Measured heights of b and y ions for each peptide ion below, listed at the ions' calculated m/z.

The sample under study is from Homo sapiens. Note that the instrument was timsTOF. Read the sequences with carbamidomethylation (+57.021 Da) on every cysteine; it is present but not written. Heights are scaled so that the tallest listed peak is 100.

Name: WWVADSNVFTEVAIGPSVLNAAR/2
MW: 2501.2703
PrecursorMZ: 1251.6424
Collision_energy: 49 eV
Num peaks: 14
543.271 56 b4
544.320 100 y5
643.389 53 y6
658.298 83 b5
827.473 46 y8
884.495 37 y9
958.442 46 b8
997.579 31 y10
1068.616 89 y11
1167.684 54 y12
1434.669 44 b12
1505.706 27 b13
1544.843 29 y15
1618.790 43 b14

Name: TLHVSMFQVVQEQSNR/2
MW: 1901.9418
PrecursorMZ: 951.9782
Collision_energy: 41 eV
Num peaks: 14
352.198 18 b3
451.266 48 b4
504.252 32 y4
538.298 53 b5
633.295 24 y5
669.339 78 b6
761.354 39 y6
860.422 100 y7
944.466 58 b8
959.490 28 y8
1087.549 49 y9
1234.617 21 y10
1399.704 25 b12
1452.690 47 y12

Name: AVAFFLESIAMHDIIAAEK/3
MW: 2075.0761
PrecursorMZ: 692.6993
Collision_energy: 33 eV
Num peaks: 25
242.150 21 b3
276.155 4 y2
347.193 12 y3
389.218 9 b4
418.230 26 y4
448.745 8 y8(2+)
531.314 21 y5
536.287 4 b5
549.784 28 y10(2+)
606.326 23 y11(2+)
644.398 10 y6
649.842 12 y12(2+)
714.364 35 y13(2+)
759.425 6 y7
770.906 50 y14(2+)
778.413 11 b7
844.440 47 y15(2+)
896.484 24 y8
917.974 58 y16(2+)
953.493 100 y17(2+)
1027.524 14 y9
1098.561 10 y10
1211.645 6 y11
1298.677 4 y12
1427.720 4 y13

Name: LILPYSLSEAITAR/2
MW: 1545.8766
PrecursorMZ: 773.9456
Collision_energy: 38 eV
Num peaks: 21
227.175 50 b2
246.156 51 y2
340.259 72 b3
347.204 24 y3
437.312 13 b4
460.288 45 y4
531.325 63 y5
600.376 22 b5
660.367 24 y6
687.408 32 b6
747.400 72 y7
800.492 62 b7
860.484 79 y8
887.524 33 b8
947.516 62 y9
1016.566 25 b9
1087.603 24 b10
1110.579 23 y10
1207.632 100 y11
1301.735 35 b12
1320.716 47 y12

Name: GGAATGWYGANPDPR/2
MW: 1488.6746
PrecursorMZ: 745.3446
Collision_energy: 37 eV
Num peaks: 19
272.172 96 y2
358.172 23 b5
387.199 10 y3
415.194 46 b6
484.251 14 y4
598.294 22 y5
601.273 61 b7
669.331 37 y6
726.353 100 y7
764.336 23 b8
821.358 29 b9
889.416 67 y8
892.395 11 b10
1006.438 32 b11
1075.496 22 y9
1132.517 40 y10
1218.517 20 b13
1233.565 18 y11
1304.602 13 y12

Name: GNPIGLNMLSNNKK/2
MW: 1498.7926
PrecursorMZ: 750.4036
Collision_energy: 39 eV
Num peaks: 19
269.124 100 b3
382.208 32 b4
389.251 34 y3
503.294 29 y4
552.314 25 b6
590.326 46 y5
666.357 12 b7
703.410 41 y6
797.397 21 b8
834.450 17 y7
910.482 24 b9
948.493 32 y8
997.514 23 b10
1061.577 35 y9
1111.556 39 b11
1118.599 39 y10
1225.599 29 b12
1231.683 11 y11
1328.735 20 y12

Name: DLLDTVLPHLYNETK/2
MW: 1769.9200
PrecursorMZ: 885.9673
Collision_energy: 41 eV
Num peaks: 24
229.118 30 b2
248.160 19 y2
342.202 15 b3
377.203 8 y3
457.229 47 b4
491.246 29 y4
558.277 32 b5
654.309 21 y5
657.345 23 b6
767.393 24 y6
770.429 23 b7
867.482 5 b8
904.452 21 y7
1001.505 100 y8
1004.541 8 b9
1114.589 63 y9
1117.625 14 b10
1213.658 12 y10
1280.688 12 b11
1314.705 19 y11
1429.732 13 y12
1523.774 7 b13
1542.816 6 y13
1624.822 10 b14

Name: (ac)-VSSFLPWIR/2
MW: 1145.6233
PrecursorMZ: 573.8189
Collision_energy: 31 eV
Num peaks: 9
229.118 17 b2
463.219 14 b4
474.282 11 y3
571.335 100 y4
576.303 18 b5
684.419 37 y5
831.488 25 y6
918.520 32 y7
1005.552 10 y8

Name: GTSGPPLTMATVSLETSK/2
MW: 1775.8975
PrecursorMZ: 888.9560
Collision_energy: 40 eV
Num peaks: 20
335.193 50 y3
400.183 50 b5
464.235 63 y4
497.235 37 b6
577.319 97 y5
610.320 45 b7
664.351 32 y6
711.367 86 b8
763.420 48 y7
842.408 33 b9
864.467 31 y8
913.445 31 b10
935.504 100 y9
1066.545 35 y10
1113.561 43 b12
1167.593 53 y11
1280.677 20 y12
1313.677 20 b14
1377.729 28 y13
1474.782 15 y14

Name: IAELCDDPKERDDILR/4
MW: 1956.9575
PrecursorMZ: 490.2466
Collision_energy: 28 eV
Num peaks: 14
401.287 34 y3
427.255 27 b4
458.746 100 y7(2+)
516.314 26 y4
522.793 30 y8(2+)
571.320 46 y9(2+)
586.269 36 b10(2+)
587.286 50 b5
628.833 25 y10(2+)
686.347 46 y11(2+)
702.313 37 b6
766.362 73 y12(2+)
779.346 26 b13(2+)
822.904 31 y13(2+)

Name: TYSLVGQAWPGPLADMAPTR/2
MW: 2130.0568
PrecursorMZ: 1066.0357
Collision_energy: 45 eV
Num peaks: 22
373.219 39 y3
444.257 39 y4
465.234 17 b4
564.303 28 b5
575.297 35 y5
690.324 27 y6
749.383 31 b7
761.361 17 y7
820.420 100 b8
874.445 15 y8
971.498 15 y9
1006.499 41 b9
1028.519 42 y10
1103.552 28 b10
1125.572 66 y11
1160.573 12 b11
1311.651 42 y12
1382.688 13 y13
1441.747 12 b14
1510.747 14 y14
1567.769 24 y15
1687.815 16 b16